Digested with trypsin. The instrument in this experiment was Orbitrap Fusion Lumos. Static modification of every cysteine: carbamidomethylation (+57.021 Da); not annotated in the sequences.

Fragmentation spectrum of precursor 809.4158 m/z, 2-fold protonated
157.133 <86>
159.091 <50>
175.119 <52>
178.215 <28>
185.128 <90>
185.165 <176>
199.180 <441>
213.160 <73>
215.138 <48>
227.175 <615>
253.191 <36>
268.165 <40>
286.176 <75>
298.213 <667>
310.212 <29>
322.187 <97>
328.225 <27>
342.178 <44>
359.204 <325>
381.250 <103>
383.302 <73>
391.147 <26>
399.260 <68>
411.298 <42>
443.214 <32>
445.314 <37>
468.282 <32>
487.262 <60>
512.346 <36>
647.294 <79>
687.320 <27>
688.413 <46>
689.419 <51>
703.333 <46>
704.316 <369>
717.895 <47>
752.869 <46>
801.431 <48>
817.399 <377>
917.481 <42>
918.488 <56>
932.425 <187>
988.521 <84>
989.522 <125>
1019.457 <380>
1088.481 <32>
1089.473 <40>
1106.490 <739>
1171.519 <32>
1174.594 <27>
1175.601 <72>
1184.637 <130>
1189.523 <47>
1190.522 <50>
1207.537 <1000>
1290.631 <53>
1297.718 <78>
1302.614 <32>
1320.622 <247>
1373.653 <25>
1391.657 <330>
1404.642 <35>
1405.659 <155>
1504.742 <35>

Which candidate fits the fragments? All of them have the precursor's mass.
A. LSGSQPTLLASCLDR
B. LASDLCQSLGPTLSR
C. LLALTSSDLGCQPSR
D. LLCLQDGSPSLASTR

Answer: C
Matched b and y fragment ions: 3 for A, 4 for B, 19 for C and 5 for D.

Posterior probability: 99%
Peak assignments: 157.133 [int(LA-28)], 175.119 [y(1)], 185.128 [int(LA)], 199.180 [a(2)], 215.138 [int(LT)], 227.175 [b(2)], 268.165 [int(ALT-18)], 286.176 [int(ALT)], 298.213 [b(3)], 342.178 [y(3)-17], 359.204 [y(3)], 383.302 [a(4)], 391.147 [int(TSSD)], 399.260 [int(LALT)], 411.298 [b(4)], 487.262 [y(4)], 512.346 [b(5)], 647.294 [y(5)], 704.316 [y(6)], 752.869 [y(14)(2+)], 801.431 [b(8)], 817.399 [y(7)], 932.425 [y(8)], 1019.457 [y(9)], 1088.481 [y(10)-18], 1106.490 [y(10)], 1189.523 [y(11)-18], 1190.522 [y(11)-17], 1207.537 [y(11)], 1302.614 [y(12)-18], 1320.622 [y(12)], 1373.653 [y(13)-18], 1391.657 [y(13)], 1504.742 [y(14)]
Likely also present: IVDDWANDGWGLKK (2+, m/z 808.91): 213.160 [b(2)], 443.214 [b(4)], 445.314 [y(4)], 688.413 [y(6)], 917.481 [y(8)], 988.521 [y(9)], 1174.594 [y(10)]